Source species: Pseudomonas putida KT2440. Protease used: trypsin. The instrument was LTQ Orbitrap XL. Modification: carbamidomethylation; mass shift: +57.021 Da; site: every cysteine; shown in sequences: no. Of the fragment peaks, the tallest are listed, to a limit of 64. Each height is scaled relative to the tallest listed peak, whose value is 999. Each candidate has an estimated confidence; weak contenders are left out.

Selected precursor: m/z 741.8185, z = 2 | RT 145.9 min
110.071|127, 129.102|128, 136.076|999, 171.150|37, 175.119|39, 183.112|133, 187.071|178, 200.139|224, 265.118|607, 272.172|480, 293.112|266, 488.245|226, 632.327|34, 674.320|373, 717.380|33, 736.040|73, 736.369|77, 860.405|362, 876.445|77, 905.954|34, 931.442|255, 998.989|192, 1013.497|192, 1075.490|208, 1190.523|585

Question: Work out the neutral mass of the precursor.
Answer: The neutral mass is 1481.622 Da, from (m/z − 1.00728) × 2.

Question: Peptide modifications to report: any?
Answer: No modifications to list.

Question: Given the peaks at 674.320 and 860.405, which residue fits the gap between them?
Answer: A difference of 186.085 is observed; it matches tryptophan (W), residue mass 186.079.

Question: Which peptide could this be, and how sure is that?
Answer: YEDGSAWWSEPR - near certain

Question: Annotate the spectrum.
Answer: 175.119 is y1, 272.172 is y2, 488.245 is y4, 674.320 is y5, 860.405 is y6, 931.442 is y7, 1075.490 is y9, 1190.523 is y10, 293.112 is b2, 265.118 is a2, 136.076 is immonium Y

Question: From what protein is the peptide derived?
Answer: Peptidase C39 family protein (PP_2447, Q88K45), residues 148 to 159.